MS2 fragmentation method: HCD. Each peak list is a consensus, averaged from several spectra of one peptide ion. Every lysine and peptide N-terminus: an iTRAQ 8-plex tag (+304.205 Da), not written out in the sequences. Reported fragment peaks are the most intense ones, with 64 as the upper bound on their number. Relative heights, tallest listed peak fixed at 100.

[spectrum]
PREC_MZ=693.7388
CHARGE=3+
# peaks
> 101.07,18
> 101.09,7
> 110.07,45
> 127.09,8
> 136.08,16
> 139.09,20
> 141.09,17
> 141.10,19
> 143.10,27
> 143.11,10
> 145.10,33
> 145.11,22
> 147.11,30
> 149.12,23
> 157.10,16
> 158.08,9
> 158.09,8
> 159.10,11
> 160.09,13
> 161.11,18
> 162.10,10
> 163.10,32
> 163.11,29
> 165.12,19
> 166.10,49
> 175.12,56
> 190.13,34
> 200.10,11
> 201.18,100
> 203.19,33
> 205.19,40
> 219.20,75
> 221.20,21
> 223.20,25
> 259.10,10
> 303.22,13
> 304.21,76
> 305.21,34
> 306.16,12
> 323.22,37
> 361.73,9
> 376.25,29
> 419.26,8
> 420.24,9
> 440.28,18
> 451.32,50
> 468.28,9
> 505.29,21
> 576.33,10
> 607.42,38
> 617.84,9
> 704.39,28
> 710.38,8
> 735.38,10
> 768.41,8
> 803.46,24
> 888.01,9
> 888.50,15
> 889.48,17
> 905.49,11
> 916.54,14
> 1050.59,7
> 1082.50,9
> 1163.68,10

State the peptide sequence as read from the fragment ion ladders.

For precursor m/z 693.7388 and charge 3+: neutral mass 2078.195 Da.

y series, C-terminal residue first, counted from water plus a proton (19.018):
y1 175.12: +156.10 = R
y2 607.42: +432.30 = K(+304.21)
y ion 1050.59: +443.17 = a gap, not read here
y ion 1163.68: +113.09 = L/I
MH+ exceeds the last y ion by 915.52, corresponding to a gap, not read here

Stepping through the b ions from the N-terminus, beginning from a proton (1.007):
b1 376.25: +375.24 = A with the terminal +304.21
b2 505.29: +129.04 = E
b3 576.33: +71.04 = A
b4 704.39: +128.06 = Q
b5 803.46: +99.07 = V
b6 916.54: +113.08 = L/I

Partial sequence: AEAQVLL<443.17>KR. Any L could be I.

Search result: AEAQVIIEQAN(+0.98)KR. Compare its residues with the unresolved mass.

Gap 443.17 -> EQAN(+0.98) (443.165)
Total: 2078.195 Da calculated, 2078.195 Da from the precursor.

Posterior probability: 0.99
Peak annotations: immonium Q at 101.07; y1-NH3 at 158.09; y1 at 175.12; y2^2 at 304.21; intact tag at 305.21; y3^2 at 361.73; b1 at 376.25; b2 at 505.29; b3 at 576.33; y2 at 607.42; b4 at 704.39; b5 at 803.46; b6 at 916.54; y6 at 1050.59; y7 at 1163.68